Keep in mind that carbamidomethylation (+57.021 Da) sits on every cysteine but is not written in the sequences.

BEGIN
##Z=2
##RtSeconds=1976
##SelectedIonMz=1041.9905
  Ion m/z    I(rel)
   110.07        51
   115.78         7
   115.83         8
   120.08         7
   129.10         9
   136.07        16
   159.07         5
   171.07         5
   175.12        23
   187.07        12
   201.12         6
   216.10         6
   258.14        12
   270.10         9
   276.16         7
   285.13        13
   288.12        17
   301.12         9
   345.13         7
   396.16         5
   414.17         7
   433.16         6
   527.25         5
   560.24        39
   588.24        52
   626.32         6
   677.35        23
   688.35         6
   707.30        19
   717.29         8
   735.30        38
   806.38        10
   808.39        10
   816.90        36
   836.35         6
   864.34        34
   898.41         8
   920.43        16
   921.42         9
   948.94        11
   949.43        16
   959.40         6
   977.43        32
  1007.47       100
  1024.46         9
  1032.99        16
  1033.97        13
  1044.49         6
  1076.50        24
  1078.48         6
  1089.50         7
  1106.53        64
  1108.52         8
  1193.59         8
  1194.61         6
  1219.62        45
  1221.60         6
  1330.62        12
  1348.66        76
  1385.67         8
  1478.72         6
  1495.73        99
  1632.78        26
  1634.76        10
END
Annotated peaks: y10 at 1007.47, y14 at 1495.73, y13 at 1348.66, y11 at 1106.53, b5 at 588.24, immonium H at 110.07, y12 at 1219.62, a5 at 560.24, b6 at 735.30, y15++ at 816.90, b7 at 864.34, b8 at 977.43, y15 at 1632.78, b9 at 1076.50, y7 at 677.35, y1 at 175.12, a6 at 707.30, b3 at 288.12, y9 at 920.43, immonium Y at 136.07, a8 at 949.43, b2 at 187.07, int SGI at 258.14, y15-NH3++ at 808.39, int YH at 301.12, b3-H2O at 270.10, b6-H2O at 717.29, immonium F at 120.08, y2 at 276.16, int HFE at 414.17, a7 at 836.35, a2 at 159.07, int HFE-H2O at 396.16
What it could be:
  GETYHFELVSNESGSGITR (99%)
Mods: none; Formula: C89H135N25O33; Intensity explained: 79%; Cleavages seen: 12 of 18; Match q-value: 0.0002; Stretches of unproven order: G1-E2, N11-E12, S13-I17

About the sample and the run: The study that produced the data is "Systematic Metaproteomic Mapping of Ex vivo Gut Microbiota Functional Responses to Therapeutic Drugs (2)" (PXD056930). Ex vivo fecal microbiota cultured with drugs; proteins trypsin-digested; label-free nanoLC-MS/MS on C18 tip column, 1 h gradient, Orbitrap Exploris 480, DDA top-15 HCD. The sample: organism: human gut metagenome; material: feces (ex vivo cultured gut microbiota). Digestion: trypsin. Fragment spectra were generated by HCD and measured on Orbitrap Exploris 480.